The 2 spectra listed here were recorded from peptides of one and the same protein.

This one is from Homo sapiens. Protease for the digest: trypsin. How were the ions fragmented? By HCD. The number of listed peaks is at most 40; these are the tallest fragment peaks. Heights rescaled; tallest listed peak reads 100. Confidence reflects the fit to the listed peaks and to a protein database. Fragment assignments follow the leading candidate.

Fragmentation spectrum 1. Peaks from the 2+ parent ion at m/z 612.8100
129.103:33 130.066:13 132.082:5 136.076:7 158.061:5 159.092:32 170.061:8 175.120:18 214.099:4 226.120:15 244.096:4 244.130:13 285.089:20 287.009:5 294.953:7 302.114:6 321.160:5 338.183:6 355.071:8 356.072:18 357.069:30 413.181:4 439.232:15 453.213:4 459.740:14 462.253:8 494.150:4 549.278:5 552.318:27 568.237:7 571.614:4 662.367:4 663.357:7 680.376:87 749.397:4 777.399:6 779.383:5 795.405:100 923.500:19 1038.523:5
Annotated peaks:
m/z 136.076: immonium Y
m/z 159.092: immonium W
m/z 175.120: y1
m/z 244.096: internal N[+0.9840]Q
m/z 244.130: internal DK
m/z 302.114: b2
m/z 321.160: y2-NH3
m/z 338.183: y2
m/z 413.181: b3-NH3
m/z 439.232: y3
m/z 462.253: y7++
m/z 552.318: y4
m/z 662.367: y5-H2O
m/z 663.357: y5-NH3
m/z 680.376: y5
m/z 777.399: y6-H2O
m/z 795.405: y6
m/z 923.500: y7
m/z 1038.523: y8
Possible identities:
- WDKN[+0.9840]QITYR: 90%

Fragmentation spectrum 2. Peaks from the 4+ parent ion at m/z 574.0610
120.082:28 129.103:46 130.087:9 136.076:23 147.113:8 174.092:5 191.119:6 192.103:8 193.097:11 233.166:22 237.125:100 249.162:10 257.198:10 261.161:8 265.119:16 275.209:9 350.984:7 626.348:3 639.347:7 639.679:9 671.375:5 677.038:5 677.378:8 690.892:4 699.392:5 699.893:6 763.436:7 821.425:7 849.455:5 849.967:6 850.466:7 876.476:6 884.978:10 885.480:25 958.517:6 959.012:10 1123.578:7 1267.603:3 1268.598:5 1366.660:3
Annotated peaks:
m/z 120.082: immonium F
m/z 129.103: y1-H2O
m/z 130.087: y1-NH3
m/z 136.076: immonium Y
m/z 147.113: y1
m/z 233.166: internal IF-CO
m/z 237.125: a2
m/z 249.162: y6+++
m/z 257.198: y2-H2O
m/z 261.161: internal IF
m/z 265.119: b2
m/z 275.209: y2
m/z 639.347: y15+++
m/z 639.679: y15+++ iso1
m/z 677.038: y16+++
m/z 677.378: y16+++ iso1
m/z 699.392: y10++
m/z 699.893: y10++ iso1
m/z 763.436: y11++
m/z 849.455: y13++
m/z 876.476: y14-NH3++
m/z 884.978: y14++
m/z 958.517: y15++
m/z 959.012: y15++ iso1
Possible identities:
- TYIFAGDKFWRYNEVKKK: 99%

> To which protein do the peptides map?
72 kDa type IV collagenase (MMP2, P08253).

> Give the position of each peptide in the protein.
WDKNQITYR (119-127), TYIFAGDKFWRYNEVKKK (580-597).

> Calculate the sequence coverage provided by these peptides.
4% (27 of 660 residues).